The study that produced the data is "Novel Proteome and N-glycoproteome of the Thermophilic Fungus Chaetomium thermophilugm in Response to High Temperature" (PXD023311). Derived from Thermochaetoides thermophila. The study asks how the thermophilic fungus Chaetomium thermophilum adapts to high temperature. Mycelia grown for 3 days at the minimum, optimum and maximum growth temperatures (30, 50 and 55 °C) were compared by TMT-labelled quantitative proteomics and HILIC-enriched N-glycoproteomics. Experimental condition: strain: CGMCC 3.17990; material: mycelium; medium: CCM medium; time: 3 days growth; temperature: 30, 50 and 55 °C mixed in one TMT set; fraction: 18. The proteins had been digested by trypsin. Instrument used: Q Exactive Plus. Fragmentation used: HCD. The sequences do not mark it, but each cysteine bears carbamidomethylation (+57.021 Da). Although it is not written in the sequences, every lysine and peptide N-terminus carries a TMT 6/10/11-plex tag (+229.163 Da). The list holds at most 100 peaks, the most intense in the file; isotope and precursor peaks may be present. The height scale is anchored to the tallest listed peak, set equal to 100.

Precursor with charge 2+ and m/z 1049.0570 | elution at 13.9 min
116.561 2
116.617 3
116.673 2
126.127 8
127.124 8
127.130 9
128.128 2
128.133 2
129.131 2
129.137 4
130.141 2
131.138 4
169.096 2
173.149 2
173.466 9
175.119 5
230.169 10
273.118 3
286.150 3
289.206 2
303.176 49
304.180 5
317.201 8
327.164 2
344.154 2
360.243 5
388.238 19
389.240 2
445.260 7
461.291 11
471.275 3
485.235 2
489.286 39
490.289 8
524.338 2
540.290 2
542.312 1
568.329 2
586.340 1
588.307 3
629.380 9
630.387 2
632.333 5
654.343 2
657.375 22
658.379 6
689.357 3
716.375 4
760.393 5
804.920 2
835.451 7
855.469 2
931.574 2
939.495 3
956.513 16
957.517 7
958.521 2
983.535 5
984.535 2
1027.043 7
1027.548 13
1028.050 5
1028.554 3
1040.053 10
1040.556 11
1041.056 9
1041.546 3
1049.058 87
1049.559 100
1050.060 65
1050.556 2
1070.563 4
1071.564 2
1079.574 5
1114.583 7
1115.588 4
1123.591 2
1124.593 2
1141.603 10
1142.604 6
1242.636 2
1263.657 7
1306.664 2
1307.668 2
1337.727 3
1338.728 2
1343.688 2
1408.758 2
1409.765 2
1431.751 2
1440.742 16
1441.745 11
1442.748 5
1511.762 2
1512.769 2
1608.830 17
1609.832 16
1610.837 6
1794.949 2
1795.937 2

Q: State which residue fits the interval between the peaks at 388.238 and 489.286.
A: Subtraction gives 101.048, which matches the residue mass of threonine (T) (101.048).

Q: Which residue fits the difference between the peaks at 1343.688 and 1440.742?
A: The two peaks differ by 97.054; this matches proline (P), residue mass 97.053.

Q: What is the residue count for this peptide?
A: Peptide length = 19 residues.

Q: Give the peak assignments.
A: 126.127 = tag reporter | 127.124 = tag reporter | 127.130 = tag reporter | 128.128 = tag reporter | 128.133 = tag reporter | 129.131 = tag reporter | 129.137 = tag reporter | 130.141 = tag reporter | 131.138 = tag reporter | 169.096 = int PA | 175.119 = y1 | 230.169 = intact tag | 286.150 = y2-NH3 | 289.206 = a1 | 303.176 = y2 | 304.180 = y2 iso1 | 317.201 = b1 | 327.164 = int PTQ | 360.243 = a2 | 388.238 = b2 | 389.240 = b2 iso1 | 461.291 = a3 | 471.275 = b3-H2O | 485.235 = int PTQSA | 489.286 = b3 | 490.289 = b3 iso1 | 568.329 = b4-H2O | 586.340 = b4 | 588.307 = y5 | 629.380 = a5 | 630.387 = a5 iso1 | 657.375 = b5 | 658.379 = b5 iso1 | 689.357 = y6 | 760.393 = y7 | 804.920 = y16^2 | 855.469 = b7 | 939.495 = y9-NH3 | 956.513 = y9 | 957.517 = y9 iso1 | 958.521 = y9 iso2 | 983.535 = b8 | 984.535 = b8 iso1 | 1027.548 = y10 | 1028.554 = y10 iso1 | 1040.053 = precursor-H2O^2 | 1040.556 = precursor-H2O^2 iso1 | 1041.056 = precursor-H2O^2 iso2 | 1049.058 = precursor^2 | 1049.559 = precursor^2 iso1 | 1050.060 = precursor^2 iso2 | 1050.556 = precursor^2 iso3 | 1070.563 = b9 | 1071.564 = b9 iso1 | 1114.583 = y11 | 1115.588 = y11 iso1 | 1123.591 = b10-H2O | 1124.593 = b10-H2O iso1 | 1141.603 = b10 | 1142.604 = b10 iso1 | 1242.636 = y12 | 1337.727 = b12 | 1338.728 = b12 iso1 | 1343.688 = y13 | 1408.758 = b13 | 1409.765 = b13 iso1 | 1440.742 = y14 | 1441.745 = y14 iso1 | 1442.748 = y14 iso2 | 1511.762 = y15 | 1512.769 = y15 iso1 | 1608.830 = y16 | 1609.832 = y16 iso1 | 1610.837 = y16 iso2 | 1794.949 = b17

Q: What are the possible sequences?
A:
#1 SATPAPTQSAPVATGIDQR 99%

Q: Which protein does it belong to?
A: 3-hydroxy-3-methylglutaryl coenzyme A reductase (CTHT_0055290, G0SBZ0, Chaetomium thermophilum), residues 1145 to 1163.

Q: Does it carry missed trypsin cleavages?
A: No site was missed.

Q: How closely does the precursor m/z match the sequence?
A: Theory gives m/z 1049.0605; the error is then -3.4 ppm.